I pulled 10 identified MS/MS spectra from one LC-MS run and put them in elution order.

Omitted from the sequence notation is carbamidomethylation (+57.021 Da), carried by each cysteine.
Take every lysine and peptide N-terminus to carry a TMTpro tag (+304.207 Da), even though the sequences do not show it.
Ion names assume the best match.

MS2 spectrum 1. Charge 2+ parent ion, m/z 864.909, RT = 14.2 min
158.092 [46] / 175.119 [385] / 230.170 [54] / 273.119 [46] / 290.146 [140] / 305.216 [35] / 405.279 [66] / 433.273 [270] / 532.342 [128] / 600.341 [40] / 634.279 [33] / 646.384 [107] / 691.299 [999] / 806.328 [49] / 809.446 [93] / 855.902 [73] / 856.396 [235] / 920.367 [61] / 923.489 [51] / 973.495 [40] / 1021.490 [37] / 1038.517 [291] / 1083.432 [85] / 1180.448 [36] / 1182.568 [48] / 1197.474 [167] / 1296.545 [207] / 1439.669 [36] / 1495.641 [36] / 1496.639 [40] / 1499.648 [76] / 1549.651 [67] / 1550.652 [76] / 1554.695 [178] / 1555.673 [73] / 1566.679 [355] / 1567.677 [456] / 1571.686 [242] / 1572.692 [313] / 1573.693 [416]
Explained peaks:
y1 +R: 175.119
y2 +D: 290.146
y5 +SQE: 634.279
y6 +G: 691.299
y7 +D: 806.328
y8 +N: 920.367
y9 +Y: 1083.432
y10 +N: 1197.474
y11 +V: 1296.545
b1 +Q: 433.273
b2 +V: 532.342
b3 +N: 646.384
b4 +Y: 809.446
b5 +N: 923.489
b6 +D: 1038.517
b8 +GS: 1182.568
b10 +QE: 1439.669
b11 +D: 1554.695
y1-NH3: 158.092
y2-NH3: 273.119
y10-NH3: 1180.448
b6-NH3: 1021.490
a1: 405.279
precursor-H2O(2+): 855.902
precursor-NH3(2+): 856.396
tag ion: 305.216
First choice: QVNYNDGSQEDR
P(correct): 99%
Runners-up: none found
Mods: only the fixed ones; Calculated mass: 1727.8035 Da; From protein: Chromodomain-helicase-DNA-binding protein 4 (Chd4, Q6PDQ2)

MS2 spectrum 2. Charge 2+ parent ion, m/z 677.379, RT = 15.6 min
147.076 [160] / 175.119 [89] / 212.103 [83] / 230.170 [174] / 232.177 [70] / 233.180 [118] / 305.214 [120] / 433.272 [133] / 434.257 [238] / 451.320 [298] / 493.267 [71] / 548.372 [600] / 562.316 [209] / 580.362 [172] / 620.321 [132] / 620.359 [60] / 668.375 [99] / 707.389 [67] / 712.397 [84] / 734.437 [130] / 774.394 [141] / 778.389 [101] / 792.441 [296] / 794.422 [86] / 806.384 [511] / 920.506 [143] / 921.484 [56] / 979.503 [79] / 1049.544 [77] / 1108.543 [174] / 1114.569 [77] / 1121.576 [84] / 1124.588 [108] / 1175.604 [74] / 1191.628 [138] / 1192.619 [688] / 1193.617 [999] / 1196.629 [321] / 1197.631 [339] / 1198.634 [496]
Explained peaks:
y1 +K: 451.320
y2 +P: 548.372
y4 +GE: 734.437
y6 +GE: 920.506
b1 +E: 434.257
b3 +GE: 620.321
b5 +GE: 806.384
a5: 778.389
precursor-H2O(2+): 668.375
tag ion: 305.214
First choice: EGEGEPK
P(correct): 90%
Runners-up: none found
Mods: only the fixed ones; Calculated mass: 1352.7433 Da; From protein: C-Jun-amino-terminal kinase-interacting protein 3 (Mapk8ip3, Q9ESN9)

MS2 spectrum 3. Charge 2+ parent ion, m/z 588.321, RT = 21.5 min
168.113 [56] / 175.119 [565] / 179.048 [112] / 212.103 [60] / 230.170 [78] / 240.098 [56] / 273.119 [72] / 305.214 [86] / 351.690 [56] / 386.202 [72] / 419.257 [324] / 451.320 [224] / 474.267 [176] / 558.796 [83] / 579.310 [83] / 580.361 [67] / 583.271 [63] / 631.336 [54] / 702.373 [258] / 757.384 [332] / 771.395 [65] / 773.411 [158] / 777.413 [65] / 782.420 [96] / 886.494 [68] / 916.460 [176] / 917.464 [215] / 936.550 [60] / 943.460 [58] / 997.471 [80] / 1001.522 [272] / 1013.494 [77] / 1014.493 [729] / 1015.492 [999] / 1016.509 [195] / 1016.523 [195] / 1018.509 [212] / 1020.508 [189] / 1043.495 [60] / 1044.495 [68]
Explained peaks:
y1 +R: 175.119
y4 +ALD: 474.267
y7 +PGE: 757.384
b1 +N: 419.257
b4 +PGE: 702.373
b5 +A: 773.411
b6 +L: 886.494
b7 +D: 1001.522
y2-NH3: 273.119
y3-NH3: 386.202
precursor-H2O(2+): 579.310
internal-PGEALD: 583.271
tag ion: 305.214
First choice: NPGEALDR
P(correct): 99%
Runners-up: none found
Mods: only the fixed ones; Calculated mass: 1174.6267 Da

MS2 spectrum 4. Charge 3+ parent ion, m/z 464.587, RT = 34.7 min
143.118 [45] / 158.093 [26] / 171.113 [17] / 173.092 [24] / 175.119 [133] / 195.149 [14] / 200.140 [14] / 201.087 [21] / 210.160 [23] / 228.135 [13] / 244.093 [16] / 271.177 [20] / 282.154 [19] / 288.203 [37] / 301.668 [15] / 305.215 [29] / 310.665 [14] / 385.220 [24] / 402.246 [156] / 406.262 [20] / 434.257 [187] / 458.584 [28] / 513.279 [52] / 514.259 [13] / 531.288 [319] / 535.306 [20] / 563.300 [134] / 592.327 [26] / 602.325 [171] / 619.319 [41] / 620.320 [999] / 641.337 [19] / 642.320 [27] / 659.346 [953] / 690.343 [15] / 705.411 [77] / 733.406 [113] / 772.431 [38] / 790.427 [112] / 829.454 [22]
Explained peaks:
y1 +R: 175.119
y2 +L: 288.203
y3 +N: 402.246
y4 +E: 531.288
y5 +A: 602.325
y5(2+): 301.668
y6 +G: 659.346
y7 +L: 772.431
y8 +G: 829.454
b1 +E: 434.257
b2 +E: 563.300
b3 +G: 620.320
b4 +L: 733.406
b5 +G: 790.427
y1-NH3: 158.093
y2-NH3: 271.177
y3-NH3: 385.220
y4-H2O: 513.279
y4-NH3: 514.259
y6-H2O: 641.337
y6-NH3: 642.320
a1: 406.262
a2: 535.306
a3: 592.327
a4: 705.411
precursor-H2O(3+): 458.584
internal-GL-CO: 143.118
internal-GL: 171.113
internal-AE-CO: 173.092
internal-NL-CO: 200.140
internal-AE: 201.087
internal-NL: 228.135
internal-EN: 244.093
tag ion: 305.215
First choice: EEGLGAENLR
P(correct): 99%
Runners-up: none found
Mods: only the fixed ones; Calculated mass: 1390.7377 Da; From protein: Acetyl-CoA carboxylase 1 (Acaca, Q5SWU9)

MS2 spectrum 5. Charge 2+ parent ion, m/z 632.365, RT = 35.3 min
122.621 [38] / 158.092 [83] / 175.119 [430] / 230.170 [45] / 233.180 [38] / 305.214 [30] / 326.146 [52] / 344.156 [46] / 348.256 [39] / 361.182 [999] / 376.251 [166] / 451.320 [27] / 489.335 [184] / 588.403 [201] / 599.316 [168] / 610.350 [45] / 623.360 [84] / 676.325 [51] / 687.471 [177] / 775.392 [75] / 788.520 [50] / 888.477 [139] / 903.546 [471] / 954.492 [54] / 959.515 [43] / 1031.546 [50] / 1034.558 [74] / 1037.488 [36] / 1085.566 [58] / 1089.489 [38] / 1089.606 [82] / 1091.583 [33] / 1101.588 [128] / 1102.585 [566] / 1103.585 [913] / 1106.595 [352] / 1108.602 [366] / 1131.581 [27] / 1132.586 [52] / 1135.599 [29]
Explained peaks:
y1 +R: 175.119
y3 +GE: 361.182
y6 +VTD: 676.325
y7 +V: 775.392
y8 +I: 888.477
b1 +A: 376.251
b2 +I: 489.335
b3 +V: 588.403
b4 +V: 687.471
b5 +T: 788.520
b6 +D: 903.546
b8 +GE: 1089.606
y1-NH3: 158.092
y3-NH3: 344.156
a1: 348.256
precursor-H2O(2+): 623.360
tag ion: 305.214
First choice: AIVVTDGER
P(correct): 99%
Runners-up: none found
Mods: only the fixed ones; Calculated mass: 1262.7155 Da; From protein: NADP-dependent malic enzyme (Me1, P06801)

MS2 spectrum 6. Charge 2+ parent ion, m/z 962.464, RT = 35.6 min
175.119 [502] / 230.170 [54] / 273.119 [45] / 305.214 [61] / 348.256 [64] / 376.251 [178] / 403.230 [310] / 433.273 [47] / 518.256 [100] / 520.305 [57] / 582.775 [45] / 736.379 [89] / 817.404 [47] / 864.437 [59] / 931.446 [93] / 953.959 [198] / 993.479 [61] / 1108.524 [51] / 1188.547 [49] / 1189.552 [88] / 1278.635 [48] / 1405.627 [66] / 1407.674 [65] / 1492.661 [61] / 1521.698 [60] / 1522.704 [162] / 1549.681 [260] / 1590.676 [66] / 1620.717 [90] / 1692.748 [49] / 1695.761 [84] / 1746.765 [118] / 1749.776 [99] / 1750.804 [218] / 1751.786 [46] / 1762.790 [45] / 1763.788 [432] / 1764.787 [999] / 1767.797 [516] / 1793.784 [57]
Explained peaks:
y1 +R: 175.119
y3 +ID: 403.230
y4 +D: 518.256
y7 +GLE: 817.404
y8 +N: 931.446
y10 +QE: 1188.547
b1 +A: 376.251
b2 +G: 433.273
b3 +S: 520.305
b5 +SE: 736.379
b6 +Q: 864.437
b7 +E: 993.479
b12: 1521.698
y2-NH3: 273.119
a1: 348.256
tag ion: 305.214
First choice: AGSSEQENGLEDIDR
P(correct): 99%
Runners-up: none found
Mods: only the fixed ones; Calculated mass: 1922.9142 Da; From protein: Isoform 4 of Ribosome quality control complex subunit TCF25 (Tcf25, Q8R3L2-4)

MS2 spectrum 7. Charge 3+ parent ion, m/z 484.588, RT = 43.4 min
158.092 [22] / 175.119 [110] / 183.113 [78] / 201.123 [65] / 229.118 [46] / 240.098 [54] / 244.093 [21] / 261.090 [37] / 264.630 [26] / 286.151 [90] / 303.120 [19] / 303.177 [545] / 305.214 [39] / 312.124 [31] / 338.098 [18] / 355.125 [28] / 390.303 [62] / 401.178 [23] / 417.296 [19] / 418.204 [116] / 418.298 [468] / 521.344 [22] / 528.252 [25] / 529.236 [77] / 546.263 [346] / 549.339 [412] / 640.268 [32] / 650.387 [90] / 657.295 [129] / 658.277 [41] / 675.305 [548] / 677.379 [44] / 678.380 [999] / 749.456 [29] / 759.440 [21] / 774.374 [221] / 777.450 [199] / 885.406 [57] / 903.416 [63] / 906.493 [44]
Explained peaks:
y1 +R: 175.119
y2 +Q: 303.177
y3 +D: 418.204
y4 +Q: 546.263
y5 +E: 675.305
y6 +V: 774.374
y7 +E: 903.416
b1 +L: 418.298
b2 +M: 549.339
b3 +E: 678.380
b4 +V: 777.450
b5 +E: 906.493
y1-NH3: 158.092
y2-NH3: 286.151
y3-NH3: 401.178
y4-H2O: 528.252
y4-NH3: 529.236
y4-H2O(2+): 264.630
y5-H2O: 657.295
y5-NH3: 658.277
y7-H2O: 885.406
b4-H2O: 759.440
a1: 390.303
a2: 521.344
a3: 650.387
a4: 749.456
internal-EV-CO: 201.123
internal-EV: 229.118
internal-QD: 244.093
internal-ME: 261.090
tag ion: 305.214
First choice: LMEVEQDQR
P(correct): 99%
Runners-up: none found
Mods: only the fixed ones; Calculated mass: 1450.7411 Da; From protein: CaM kinase-like vesicle-associated protein (Camkv, Q3UHL1)

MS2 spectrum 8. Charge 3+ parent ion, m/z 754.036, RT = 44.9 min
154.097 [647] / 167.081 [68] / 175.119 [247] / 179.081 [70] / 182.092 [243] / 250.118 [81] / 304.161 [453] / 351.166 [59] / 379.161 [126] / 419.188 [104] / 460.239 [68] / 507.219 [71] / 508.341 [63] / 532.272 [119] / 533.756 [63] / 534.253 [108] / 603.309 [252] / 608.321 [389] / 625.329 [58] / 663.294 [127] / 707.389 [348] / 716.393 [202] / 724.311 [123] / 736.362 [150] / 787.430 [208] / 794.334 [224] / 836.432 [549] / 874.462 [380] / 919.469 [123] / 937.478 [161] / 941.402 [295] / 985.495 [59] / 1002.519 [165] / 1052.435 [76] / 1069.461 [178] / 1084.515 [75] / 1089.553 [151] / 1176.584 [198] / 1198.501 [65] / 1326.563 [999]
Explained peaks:
y1 +R: 175.119
y2 +E: 304.161
y3 +D: 419.188
y4 +L: 532.272
y5 +A: 603.309
y6 +L: 716.393
y7 +A: 787.430
y8 +S: 874.462
y9 +Q: 1002.519
y10 +S: 1089.553
y11 +S: 1176.584
b3 +TSD: 608.321
b4 +V: 707.389
b5 +E: 836.432
b6 +T: 937.478
b7 +M[Oxidation]: 1084.515
y9-NH3: 985.495
b6-H2O: 919.469
First choice: TSDVETM[Oxidation]SSQSALALDER
P(correct): 99%
Runners-up: none found
Mods: oxidation on M7; Calculated mass: 2259.0861 Da; From protein: Microtubule-associated protein 1B (Map1b, P14873)

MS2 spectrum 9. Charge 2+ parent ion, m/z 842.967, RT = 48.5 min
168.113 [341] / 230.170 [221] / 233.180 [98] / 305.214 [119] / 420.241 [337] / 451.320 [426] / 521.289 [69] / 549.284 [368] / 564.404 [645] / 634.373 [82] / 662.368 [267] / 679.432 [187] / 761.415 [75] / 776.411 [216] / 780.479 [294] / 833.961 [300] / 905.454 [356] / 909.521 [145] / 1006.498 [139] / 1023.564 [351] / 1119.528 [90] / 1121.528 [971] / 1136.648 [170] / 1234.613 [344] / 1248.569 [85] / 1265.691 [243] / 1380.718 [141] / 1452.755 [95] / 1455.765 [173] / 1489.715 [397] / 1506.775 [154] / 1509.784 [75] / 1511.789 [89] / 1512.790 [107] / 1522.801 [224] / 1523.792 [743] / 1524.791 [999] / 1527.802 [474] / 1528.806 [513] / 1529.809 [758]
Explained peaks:
y1 +K: 451.320
y2 +L: 564.404
y3 +D: 679.432
y4 +T: 780.479
y5 +E: 909.521
y6 +N: 1023.564
y7 +I: 1136.648
y8 +E: 1265.691
b1 +D: 420.241
b2 +E: 549.284
b3 +I: 662.368
b4 +N: 776.411
b5 +E: 905.454
b6 +T: 1006.498
b7 +D: 1121.528
b8 +L: 1234.613
a2: 521.289
a3: 634.373
precursor-H2O(2+): 833.961
tag ion: 305.214
First choice: DEINETDLK
P(correct): 99%
Runners-up: none found
Mods: only the fixed ones; Calculated mass: 1683.9176 Da; From protein: Amino acid transporter heavy chain SLC3A2 (Slc3a2, P10852)

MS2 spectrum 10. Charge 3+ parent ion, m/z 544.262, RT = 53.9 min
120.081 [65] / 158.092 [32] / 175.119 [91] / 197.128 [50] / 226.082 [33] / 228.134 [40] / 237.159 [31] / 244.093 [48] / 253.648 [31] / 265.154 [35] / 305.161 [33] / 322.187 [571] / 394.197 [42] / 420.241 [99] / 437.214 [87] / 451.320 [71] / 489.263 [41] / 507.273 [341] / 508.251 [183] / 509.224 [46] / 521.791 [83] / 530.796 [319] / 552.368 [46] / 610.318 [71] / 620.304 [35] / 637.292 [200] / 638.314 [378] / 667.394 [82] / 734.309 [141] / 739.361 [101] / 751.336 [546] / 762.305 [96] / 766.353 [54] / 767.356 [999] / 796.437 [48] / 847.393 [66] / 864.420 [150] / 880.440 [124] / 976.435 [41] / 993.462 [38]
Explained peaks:
y1 +R: 175.119
y2 +F: 322.187
y3 +D: 437.214
y4 +A: 508.251
y5 +E: 637.292
y6 +N: 751.336
y7 +I: 864.420
y8 +E: 993.462
b1 +D: 420.241
b2 +S: 507.273
b3 +M: 638.314
b4 +E: 767.356
b5 +I: 880.440
y1-NH3: 158.092
y2-NH3: 305.161
y6-NH3: 734.309
y7-NH3: 847.393
y8-NH3: 976.435
b2-H2O: 489.263
b3-H2O: 620.304
a3: 610.318
a4: 739.361
internal-NE-H2O: 226.082
internal-IN: 228.134
internal-NE: 244.093
Imm-F: 120.081
First choice: DSMEINEADFR
P(correct): 99%
Runners-up: none found
Mods: only the fixed ones; Calculated mass: 1629.7629 Da; From protein: Brefeldin A-inhibited guanine nucleotide-exchange protein 3 (Arfgef3, Q3UGY8)

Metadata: The sample material stems from Mus musculus. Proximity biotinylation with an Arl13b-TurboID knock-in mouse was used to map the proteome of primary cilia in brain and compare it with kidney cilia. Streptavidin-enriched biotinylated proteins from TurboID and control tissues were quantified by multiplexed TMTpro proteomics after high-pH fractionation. The proteins had been digested by trypsin. MS2 fragmentation method: HCD.